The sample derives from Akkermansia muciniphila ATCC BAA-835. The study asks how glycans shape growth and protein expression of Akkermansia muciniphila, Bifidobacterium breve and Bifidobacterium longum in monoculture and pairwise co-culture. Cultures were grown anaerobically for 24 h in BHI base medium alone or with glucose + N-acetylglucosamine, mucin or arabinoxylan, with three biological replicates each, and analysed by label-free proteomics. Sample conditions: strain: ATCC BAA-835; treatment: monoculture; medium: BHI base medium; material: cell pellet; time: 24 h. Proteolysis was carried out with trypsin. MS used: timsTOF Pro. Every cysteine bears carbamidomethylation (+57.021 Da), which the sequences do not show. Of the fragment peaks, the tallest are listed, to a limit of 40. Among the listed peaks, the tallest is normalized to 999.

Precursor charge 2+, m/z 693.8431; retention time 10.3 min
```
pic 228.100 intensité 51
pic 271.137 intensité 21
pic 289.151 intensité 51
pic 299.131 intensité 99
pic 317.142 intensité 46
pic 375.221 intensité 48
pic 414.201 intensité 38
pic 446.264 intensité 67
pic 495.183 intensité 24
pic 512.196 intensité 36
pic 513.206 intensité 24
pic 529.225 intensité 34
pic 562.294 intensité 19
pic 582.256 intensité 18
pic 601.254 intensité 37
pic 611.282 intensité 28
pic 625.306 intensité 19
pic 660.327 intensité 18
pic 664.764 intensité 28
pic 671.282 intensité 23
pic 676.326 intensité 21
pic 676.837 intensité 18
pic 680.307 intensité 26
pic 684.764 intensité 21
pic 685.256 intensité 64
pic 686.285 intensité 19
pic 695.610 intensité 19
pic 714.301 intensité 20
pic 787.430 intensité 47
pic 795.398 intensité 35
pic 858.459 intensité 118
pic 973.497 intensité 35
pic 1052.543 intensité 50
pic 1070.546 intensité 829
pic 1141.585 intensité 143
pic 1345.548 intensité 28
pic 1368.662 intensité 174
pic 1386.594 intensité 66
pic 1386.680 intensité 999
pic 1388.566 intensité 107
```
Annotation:
375.221: y3
446.264: y4
787.430: y7
858.459: y8
973.497: y9
1070.546: y10
1141.585: y11
317.142: b4
414.201: b5
529.225: b6
714.301: b8
1052.543: y10-H2O
562.294: y11-H2O 2+
228.100: b3-H2O
299.131: b4-H2O
512.196: b6-NH3
582.256: b7-H2O
289.151: a4
1386.680: prec
Proposed peptide: TGSAPN(+0.98)ANNIAVEK, 99%
Mods: deamidation on N6
Calculated mass: 1385.6787 Da
Matched intensity: 77%
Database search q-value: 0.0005
Measured neutral mass: 1385.672 Da